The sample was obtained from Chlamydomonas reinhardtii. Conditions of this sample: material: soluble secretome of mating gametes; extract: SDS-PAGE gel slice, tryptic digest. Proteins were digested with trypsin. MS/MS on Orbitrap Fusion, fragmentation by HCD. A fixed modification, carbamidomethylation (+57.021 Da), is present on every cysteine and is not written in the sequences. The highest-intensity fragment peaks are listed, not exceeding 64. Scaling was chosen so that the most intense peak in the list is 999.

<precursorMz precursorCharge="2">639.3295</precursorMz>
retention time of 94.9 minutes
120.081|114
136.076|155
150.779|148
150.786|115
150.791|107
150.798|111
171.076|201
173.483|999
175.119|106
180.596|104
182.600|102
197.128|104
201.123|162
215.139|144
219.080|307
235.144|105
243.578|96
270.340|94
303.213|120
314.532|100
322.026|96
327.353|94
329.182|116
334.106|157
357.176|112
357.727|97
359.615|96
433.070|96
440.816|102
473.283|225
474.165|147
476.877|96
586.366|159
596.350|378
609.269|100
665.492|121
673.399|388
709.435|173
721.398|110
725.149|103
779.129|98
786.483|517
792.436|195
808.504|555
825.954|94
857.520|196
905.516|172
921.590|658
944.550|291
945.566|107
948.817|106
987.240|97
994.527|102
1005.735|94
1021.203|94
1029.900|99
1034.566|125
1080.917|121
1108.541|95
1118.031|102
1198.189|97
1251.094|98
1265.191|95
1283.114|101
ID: DMSSALSLANIR
Est. probability: 0.99
Chemical formula: C52H92N16O19S
Error: -0.1 ppm
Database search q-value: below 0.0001
Protein's organism: Chlamydomonas reinhardtii
Neutral mass: 1276.644 Da
Assignments:
120.081|114 = none
136.076|155 = none
150.779|148 = none
150.786|115 = none
150.791|107 = none
150.798|111 = none
171.076|201 = none
173.483|999 = none
175.119|106 = y1
180.596|104 = none
182.600|102 = none
197.128|104 = none
201.123|162 = none
215.139|144 = none
219.080|307 = a2
235.144|105 = none
243.578|96 = none
270.340|94 = none
303.213|120 = none
314.532|100 = none
322.026|96 = none
327.353|94 = none
329.182|116 = none
334.106|157 = b3
357.176|112 = none
357.727|97 = none
359.615|96 = none
433.070|96 = none
440.816|102 = none
473.283|225 = y4
474.165|147 = b5-H2O
476.877|96 = none
586.366|159 = y5
596.350|378 = none
609.269|100 = none
665.492|121 = none
673.399|388 = y6
709.435|173 = none
721.398|110 = none
725.149|103 = none
779.129|98 = none
786.483|517 = y7
792.436|195 = none
808.504|555 = none
825.954|94 = none
857.520|196 = y8
905.516|172 = none
921.590|658 = none
944.550|291 = y9
945.566|107 = none
948.817|106 = none
987.240|97 = none
994.527|102 = none
1005.735|94 = none
1021.203|94 = none
1029.900|99 = none
1034.566|125 = none
1080.917|121 = none
1108.541|95 = none
1118.031|102 = none
1198.189|97 = none
1251.094|98 = none
1265.191|95 = none
1283.114|101 = none
Likely interfering peptide: GADLIVIPAGVPR (2+), giving 357.176 b4; 596.350 y6; 709.435 y7; 808.504 y8; 921.590 y9